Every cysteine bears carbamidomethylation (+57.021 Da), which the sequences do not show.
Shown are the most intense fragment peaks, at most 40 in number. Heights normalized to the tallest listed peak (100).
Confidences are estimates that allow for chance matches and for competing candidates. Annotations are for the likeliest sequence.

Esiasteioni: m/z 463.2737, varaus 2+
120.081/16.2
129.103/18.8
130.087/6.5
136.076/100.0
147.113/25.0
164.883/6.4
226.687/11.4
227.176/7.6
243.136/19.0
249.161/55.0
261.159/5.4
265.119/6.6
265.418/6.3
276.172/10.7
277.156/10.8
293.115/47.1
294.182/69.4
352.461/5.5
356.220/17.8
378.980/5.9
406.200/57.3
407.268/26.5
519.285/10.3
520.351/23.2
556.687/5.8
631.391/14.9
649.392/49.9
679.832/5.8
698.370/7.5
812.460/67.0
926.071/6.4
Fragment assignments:
ion	m/z
y1 +K	147.113
y2 +F	294.182
y3 +L	407.268
y4 +L	520.351
y5 +E	649.392
y6 +Y	812.460
b2 +IY	277.156
b3 +E	406.200
b4 +L	519.285
y1-H2O	129.103
y1-NH3	130.087
y2-H2O	276.172
a2	249.161
int LL	227.176
int EL	243.136
int LF	261.159
int YE-CO	265.119
int YE	293.115
int ELL	356.220
F immonium	120.081
Y immonium	136.076
Assignment: IYELLFK, secure, 99%
Error: +0.9 ppm; Bond coverage: 6 of 6; Species: Homo sapiens; Observed mass: 924.533 Da; Cleavage: one end was not made by the enzyme; Residues whose order the peaks leave open: none

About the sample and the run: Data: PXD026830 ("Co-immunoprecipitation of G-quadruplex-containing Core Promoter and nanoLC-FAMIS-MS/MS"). The sample under study is from Homo sapiens. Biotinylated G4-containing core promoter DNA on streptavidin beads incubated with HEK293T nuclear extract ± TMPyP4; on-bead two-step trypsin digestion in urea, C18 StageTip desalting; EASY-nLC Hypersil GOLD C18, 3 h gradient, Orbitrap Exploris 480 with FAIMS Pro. Experimental condition: strain: HEK293T; material: nuclear extract; extract: pull-down with biotinylated G4-containing core promoter DNA; treatment: TMPyP4; dose: 20 µM. Proteins were digested with trypsin. MS/MS on Orbitrap Exploris 480, fragmentation by HCD.